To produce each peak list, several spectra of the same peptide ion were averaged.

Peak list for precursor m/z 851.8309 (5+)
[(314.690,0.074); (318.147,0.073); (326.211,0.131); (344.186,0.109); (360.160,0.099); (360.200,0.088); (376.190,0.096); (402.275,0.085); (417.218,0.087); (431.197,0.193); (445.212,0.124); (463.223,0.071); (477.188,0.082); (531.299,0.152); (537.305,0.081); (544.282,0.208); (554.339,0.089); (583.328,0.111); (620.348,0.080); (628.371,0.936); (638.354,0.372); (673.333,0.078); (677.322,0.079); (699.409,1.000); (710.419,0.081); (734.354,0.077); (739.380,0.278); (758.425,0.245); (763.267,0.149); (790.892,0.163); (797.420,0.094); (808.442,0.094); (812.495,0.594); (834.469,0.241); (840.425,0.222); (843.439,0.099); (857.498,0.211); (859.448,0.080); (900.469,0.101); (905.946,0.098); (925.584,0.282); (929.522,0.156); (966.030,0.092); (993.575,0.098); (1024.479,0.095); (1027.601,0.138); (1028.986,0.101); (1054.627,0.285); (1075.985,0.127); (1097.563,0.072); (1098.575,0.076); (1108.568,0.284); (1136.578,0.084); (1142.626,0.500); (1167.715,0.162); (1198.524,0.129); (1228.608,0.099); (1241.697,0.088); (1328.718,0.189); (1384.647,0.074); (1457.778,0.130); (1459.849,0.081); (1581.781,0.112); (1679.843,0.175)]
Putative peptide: VMEAIESVADADHVLVMMDMGSALLSAETALELLAPEIAAK (0.90)
Modifications: none
Chemical formula: C184H308N44O62S4
Calculated mass: 4254.1184 Da
Protein: PEP-dependent dihydroxyacetone kinase, phosphoryl donor subunit DhaM (dhaM, P37349)
Explained peaks: 699.409 [y7]; 628.371 [y6]; 812.495 [y8]; 1054.627 [y10]; 925.584 [y9]; 840.425 [b16++]; 544.282 [b5]; 431.197 [b4]; 1679.843 [b16]; 790.892 [b15++]; 1167.715 [y11]; 445.212 [internal-MEAI]; 1028.986 [b19++]; 360.160 [b3]; 905.946 [b17++]; 402.275 [y4]; 477.188 [internal-VMMD]; 859.448 [b8]; 673.333 [b6]; 734.354 [b14++]; 314.690 [y6++]

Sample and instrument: The origin of the sample is Escherichia coli. The method of fragmentation was HCD.